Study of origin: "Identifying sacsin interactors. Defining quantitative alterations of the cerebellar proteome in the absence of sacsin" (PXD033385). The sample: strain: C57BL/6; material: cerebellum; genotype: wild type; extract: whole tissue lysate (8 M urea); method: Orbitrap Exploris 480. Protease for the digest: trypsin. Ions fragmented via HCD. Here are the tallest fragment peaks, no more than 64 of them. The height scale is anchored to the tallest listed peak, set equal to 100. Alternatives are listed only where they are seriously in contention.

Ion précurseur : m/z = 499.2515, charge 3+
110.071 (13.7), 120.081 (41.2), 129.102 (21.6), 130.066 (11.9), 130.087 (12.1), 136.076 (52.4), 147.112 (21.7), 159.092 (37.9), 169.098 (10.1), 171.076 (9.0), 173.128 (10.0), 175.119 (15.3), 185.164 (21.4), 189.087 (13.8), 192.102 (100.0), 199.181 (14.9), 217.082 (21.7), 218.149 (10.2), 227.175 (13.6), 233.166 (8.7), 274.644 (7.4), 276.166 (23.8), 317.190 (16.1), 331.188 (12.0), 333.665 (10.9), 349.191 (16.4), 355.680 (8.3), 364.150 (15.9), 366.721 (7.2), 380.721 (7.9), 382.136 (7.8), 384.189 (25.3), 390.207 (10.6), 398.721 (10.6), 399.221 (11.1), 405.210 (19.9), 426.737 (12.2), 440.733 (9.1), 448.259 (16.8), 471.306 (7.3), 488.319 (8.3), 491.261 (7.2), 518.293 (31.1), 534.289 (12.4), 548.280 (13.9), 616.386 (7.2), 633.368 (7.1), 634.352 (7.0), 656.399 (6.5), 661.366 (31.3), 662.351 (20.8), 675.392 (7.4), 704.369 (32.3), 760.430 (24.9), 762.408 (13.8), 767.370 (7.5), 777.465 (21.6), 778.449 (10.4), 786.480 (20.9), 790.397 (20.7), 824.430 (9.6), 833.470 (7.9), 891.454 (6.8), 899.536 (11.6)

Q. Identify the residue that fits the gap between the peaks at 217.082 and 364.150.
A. Taking the difference yields 147.068, in agreement with phenylalanine (F), residue mass 147.068.

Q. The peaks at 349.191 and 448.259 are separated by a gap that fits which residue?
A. A residue mass of 99.068, that of valine (V), matches the observed gap of 99.068.

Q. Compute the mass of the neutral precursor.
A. 1494.733 Da, obtained as 3 × (m/z − 1.00728).

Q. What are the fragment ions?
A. 147.11 [y1]; 218.15 [y2]; 349.19 [y3]; 448.26 [y4]; 675.39 [y6]; 762.41 [y7]; 891.45 [y8]; 217.08 [b2]; 364.15 [b3]; 129.10 [y1-H2O]; 130.09 [y1-NH3]; 189.09 [a2]; 120.08 [F immonium]

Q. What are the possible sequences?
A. SEFLQESNLVMAK (confidence 0.99)
Probable second peptide in the scan: VRFMQQWLETR (3+), giving 175.12 [y1]; 276.17 [y2]; 405.21 [y3]; 518.29 [y4]; 534.29 [b4]; 704.37 [y5]; 790.40 [b6]